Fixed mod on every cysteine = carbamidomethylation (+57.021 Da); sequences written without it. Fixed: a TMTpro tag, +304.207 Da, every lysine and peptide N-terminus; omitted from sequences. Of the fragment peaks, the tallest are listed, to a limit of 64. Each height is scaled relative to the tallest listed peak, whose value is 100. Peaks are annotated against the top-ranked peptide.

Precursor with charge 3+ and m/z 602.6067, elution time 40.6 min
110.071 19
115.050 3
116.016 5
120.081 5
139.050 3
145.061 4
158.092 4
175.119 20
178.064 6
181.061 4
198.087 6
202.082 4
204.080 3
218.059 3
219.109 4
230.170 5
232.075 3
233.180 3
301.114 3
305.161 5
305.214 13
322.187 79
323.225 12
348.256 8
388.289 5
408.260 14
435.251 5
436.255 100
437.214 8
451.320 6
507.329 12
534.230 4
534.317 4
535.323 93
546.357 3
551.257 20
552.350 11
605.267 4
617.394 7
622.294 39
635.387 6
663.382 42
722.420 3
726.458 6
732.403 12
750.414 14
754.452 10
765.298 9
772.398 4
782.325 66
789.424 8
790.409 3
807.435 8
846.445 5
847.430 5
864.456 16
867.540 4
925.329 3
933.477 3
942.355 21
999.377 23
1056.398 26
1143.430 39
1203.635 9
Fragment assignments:
115.050	internal GG
120.081	immonium F
145.061	internal SG
158.092	y1-17
175.119	y1
202.082	internal SGG
204.080	internal CA-28
218.059	internal GC
219.109	y3^2
232.075	internal CA
301.114	internal AND
305.161	y2-17
305.214	tag ion
322.187	y2
408.260	a1
436.255	b1
437.214	y3
507.329	a2
534.230	y4-17
535.323	b2
551.257	y4
605.267	y5-17
622.294	y5
635.387	a3
663.382	b3
722.420	a4
732.403	b4-18
750.414	b4
765.298	y6-17
782.325	y6
789.424	b5-18
790.409	b5-17
807.435	b5
846.445	b6-18
847.430	b6-17
864.456	b6
925.329	y7-17
942.355	y7
999.377	y8
1056.398	y9
1143.430	y10
Peptide: MVQSGGCCANDFR - 0.99
Precursor error: +0.2 ppm
Cleavages seen: 12 of 12
Stretches of unproven order: none

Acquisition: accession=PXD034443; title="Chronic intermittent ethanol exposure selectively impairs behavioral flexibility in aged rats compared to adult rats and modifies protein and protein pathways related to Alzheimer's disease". Sample: Rattus norvegicus. Experimental condition: material: hippocampus; time: aged (70 weeks old at start); tmt mix: ethanol gavage and water gavage rats; fraction: 22. For digestion, trypsin was used. Spectrometer: Q Exactive HF.